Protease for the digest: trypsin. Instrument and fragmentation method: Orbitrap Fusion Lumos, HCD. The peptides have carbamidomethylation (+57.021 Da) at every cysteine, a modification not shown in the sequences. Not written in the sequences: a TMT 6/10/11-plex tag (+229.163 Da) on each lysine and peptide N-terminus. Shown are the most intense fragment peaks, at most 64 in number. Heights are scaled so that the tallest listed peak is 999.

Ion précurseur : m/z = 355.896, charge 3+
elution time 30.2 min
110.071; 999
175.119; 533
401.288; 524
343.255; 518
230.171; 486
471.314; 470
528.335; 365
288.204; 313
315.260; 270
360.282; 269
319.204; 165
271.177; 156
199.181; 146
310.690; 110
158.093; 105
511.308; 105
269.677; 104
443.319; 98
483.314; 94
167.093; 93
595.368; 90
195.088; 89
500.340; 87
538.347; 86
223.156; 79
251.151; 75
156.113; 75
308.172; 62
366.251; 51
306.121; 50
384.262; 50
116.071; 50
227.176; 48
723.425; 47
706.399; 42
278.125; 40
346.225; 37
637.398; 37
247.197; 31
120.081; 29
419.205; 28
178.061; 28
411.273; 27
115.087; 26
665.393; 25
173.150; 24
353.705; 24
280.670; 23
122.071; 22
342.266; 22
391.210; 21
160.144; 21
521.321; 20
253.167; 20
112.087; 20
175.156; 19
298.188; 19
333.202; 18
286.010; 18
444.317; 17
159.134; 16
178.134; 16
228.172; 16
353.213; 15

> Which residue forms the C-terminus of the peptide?
The residue is arginine (R).

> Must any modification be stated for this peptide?
No, nothing to report.

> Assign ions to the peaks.
175.119: y1 | 288.204: y2 | 401.288: y3 | 538.347: y4 | 269.677: y4++ | 595.368: y5 | 298.188: y5++ | 723.425: y6 | 343.255: b1 | 471.314: b2 | 528.335: b3 | 665.393: b4 | 333.202: b4++ | 158.093: y1-NH3 | 271.177: y2-NH3 | 384.262: y3-NH3 | 521.321: y4-NH3 | 706.399: y6-NH3 | 353.705: y6-NH3++ | 511.308: b3-NH3 | 315.260: a1 | 443.319: a2 | 500.340: a3 | 637.398: a4 | 167.093: internal GH-CO | 195.088: internal GH | 199.181: internal LL-CO | 223.156: internal HL-CO | 227.176: internal LL | 251.151: internal HL | 308.172: internal GHL | 110.071: H immonium | 112.087: R-NH3 immonium | 230.171: whole tag

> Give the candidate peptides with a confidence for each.
LQGHLLR (0.99)

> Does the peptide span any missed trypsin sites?
Missed cleavages: none.

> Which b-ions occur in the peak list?
b1, b2, b3 and b4.

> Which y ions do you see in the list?
y1, y2, y3, y4, y5 and y6.